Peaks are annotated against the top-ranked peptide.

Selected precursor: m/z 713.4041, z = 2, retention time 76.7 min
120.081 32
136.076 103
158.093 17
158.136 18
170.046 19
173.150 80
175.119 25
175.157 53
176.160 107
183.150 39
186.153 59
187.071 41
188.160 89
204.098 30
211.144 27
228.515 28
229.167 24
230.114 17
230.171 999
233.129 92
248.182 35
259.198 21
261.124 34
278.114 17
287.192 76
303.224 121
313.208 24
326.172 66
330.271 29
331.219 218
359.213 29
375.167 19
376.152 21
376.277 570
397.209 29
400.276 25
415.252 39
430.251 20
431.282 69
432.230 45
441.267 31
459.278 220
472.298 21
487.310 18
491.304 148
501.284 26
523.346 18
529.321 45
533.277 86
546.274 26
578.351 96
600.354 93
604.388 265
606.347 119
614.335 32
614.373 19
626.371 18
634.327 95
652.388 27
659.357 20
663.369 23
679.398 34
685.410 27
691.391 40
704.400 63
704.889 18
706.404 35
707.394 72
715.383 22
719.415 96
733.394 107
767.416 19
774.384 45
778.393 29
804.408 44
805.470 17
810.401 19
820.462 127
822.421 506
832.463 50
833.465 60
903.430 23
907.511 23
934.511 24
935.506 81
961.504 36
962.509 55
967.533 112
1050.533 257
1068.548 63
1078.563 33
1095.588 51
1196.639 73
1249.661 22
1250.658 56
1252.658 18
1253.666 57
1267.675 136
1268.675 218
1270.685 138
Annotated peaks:
ion	m/z
y1	376.277
y2	491.304
y3	604.388
y4	719.415
y5	820.462
y6	967.533
y7	1095.588
b1	331.219
b2	459.278
b3	606.347
b4	707.394
b5	822.421
b6	935.506
b7	1050.533
y7-17	1078.563
b2-18	441.267
b5-18	804.408
a1	303.224
a2	431.282
a3	578.351
a4	679.398
a6	907.511
parent-18(2+)	704.400
parent-17(2+)	704.889
immonium F	120.081
cleaved tag	230.171
Matches:
#1 [+229.1629]-TQFTDIDK[+229.1629]	0.99
Mods: a TMT 6/10/11-plex tag on the N-terminus and a TMT 6/10/11-plex tag on K8
Chemical formula: C58[13C]8H106N12[15N]2O20
Mass error: +1.4 ppm
Matched intensity: 57%
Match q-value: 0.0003
Protein match: Transketolase 1 (TKL1, P23254)
Location: 2-9

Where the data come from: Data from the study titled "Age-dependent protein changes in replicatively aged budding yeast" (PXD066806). The analysed material came from Saccharomyces cerevisiae. The digestion used trypsin. Data were collected on Q Exactive.